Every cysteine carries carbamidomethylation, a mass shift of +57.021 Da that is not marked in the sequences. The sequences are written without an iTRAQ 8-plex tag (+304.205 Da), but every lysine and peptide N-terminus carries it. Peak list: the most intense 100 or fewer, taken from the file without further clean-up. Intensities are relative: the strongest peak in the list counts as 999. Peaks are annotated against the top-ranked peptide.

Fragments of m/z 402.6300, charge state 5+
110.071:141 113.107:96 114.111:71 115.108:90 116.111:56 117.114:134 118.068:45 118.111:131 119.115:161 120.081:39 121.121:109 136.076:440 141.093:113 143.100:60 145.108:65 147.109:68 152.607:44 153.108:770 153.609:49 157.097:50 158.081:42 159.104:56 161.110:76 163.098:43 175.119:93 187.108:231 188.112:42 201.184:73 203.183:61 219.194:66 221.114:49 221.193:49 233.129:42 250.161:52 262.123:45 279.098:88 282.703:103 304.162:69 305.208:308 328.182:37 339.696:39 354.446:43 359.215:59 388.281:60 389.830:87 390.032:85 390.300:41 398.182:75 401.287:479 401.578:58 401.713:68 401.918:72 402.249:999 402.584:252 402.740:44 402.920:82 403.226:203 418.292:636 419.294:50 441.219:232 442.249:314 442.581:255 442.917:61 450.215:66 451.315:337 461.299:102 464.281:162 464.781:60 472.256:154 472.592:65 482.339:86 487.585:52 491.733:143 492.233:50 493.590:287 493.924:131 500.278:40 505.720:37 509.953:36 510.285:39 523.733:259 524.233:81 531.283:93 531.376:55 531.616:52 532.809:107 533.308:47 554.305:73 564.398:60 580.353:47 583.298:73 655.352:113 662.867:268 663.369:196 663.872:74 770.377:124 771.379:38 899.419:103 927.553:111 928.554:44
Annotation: 175.119 is y1 +R; 304.162 is y2 +E; 441.219 is y3 +H; 221.114 is y3(2+); 554.305 is y4 +I; 655.352 is y5 +T; 328.182 is y5(2+); 770.377 is y6 +D; 899.419 is y7 +E; 450.215 is y7(2+); 523.733 is y8(2+) +M(ox); 493.590 is y9(3+) +K; 531.283 is y10(3+) +L; 418.292 is b1 +L; 531.376 is b2 +L; 482.339 is b3(2+) +K; 491.733 is y8-CH4SO(2+); 390.300 is a1; 389.830 is parent-CH4SO(5+); 110.071 is immonium H; 113.107 is reporter; 114.111 is reporter; 115.108 is reporter; 116.111 is reporter; 117.114 is reporter; 118.111 is reporter; 119.115 is reporter; 121.121 is reporter; 390.032 is parent-CH4SO(5+) M+1; 419.294 is b1 M+1; 492.233 is y8-CH4SO(2+) M+1; 493.924 is y9(3+) M+1; 524.233 is y8(2+) M+1; 531.616 is y10(3+) M+1; 771.379 is y6 M+1
Interpretation: LLKM(ox)EDTIHER (0.99)
Mods: oxidation on M4
Molecular formula: C73[13C]14H149N23[15N]2O26S
Theoretical neutral mass: 2008.1237 Da
Precursor mass error: -5.0 ppm
Cleavages seen: 10 of 10
Source protein: ATP-dependent clp protease ATP-binding subunit (clpC, A0A6B9XNB8)
Residues: 514-524
Protein's organism: Phaeodactylum tricornutum
Stretches of unproven order: none

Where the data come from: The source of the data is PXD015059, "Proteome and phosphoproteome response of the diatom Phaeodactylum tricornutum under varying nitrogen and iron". Species of origin: Phaeodactylum tricornutum. Sample details: material: cells. The digest was prepared with trypsin. Run on LTQ Orbitrap Velos.